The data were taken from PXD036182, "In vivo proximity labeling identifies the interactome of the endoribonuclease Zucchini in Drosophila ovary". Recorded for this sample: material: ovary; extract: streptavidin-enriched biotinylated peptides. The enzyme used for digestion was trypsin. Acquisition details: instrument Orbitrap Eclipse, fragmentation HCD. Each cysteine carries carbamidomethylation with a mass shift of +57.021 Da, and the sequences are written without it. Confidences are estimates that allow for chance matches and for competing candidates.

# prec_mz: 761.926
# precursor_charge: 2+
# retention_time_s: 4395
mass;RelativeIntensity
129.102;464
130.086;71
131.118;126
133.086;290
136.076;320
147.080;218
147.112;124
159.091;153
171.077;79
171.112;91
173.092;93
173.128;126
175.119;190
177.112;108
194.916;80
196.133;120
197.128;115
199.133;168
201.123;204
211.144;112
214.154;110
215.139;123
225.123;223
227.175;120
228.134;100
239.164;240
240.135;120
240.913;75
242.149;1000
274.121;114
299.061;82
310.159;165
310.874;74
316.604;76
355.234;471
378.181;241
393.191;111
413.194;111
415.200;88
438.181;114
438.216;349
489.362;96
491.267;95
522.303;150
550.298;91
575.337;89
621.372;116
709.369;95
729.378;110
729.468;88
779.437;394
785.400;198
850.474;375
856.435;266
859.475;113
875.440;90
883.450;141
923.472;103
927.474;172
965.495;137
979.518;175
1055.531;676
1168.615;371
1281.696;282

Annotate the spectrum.
147.112	y_1 +K
378.181	y_3 +AC
491.267	y_4 +I
785.400	y_6 +FF
856.435	y_7 +A
927.474	y_8 +A
1055.531	y_10 +GA
1168.615	y_11 +L
1281.696	y_12 +L
242.149	b_2 +LQ
355.234	b_3 +L
129.102	y_1-H2O
130.086	y_1-NH3
225.123	b_2-NH3
214.154	a_2

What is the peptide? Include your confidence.
LQLLGAAAFFIACK
Confidence: 0.99
Lower-ranked matches: none in contention

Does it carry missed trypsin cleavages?
No.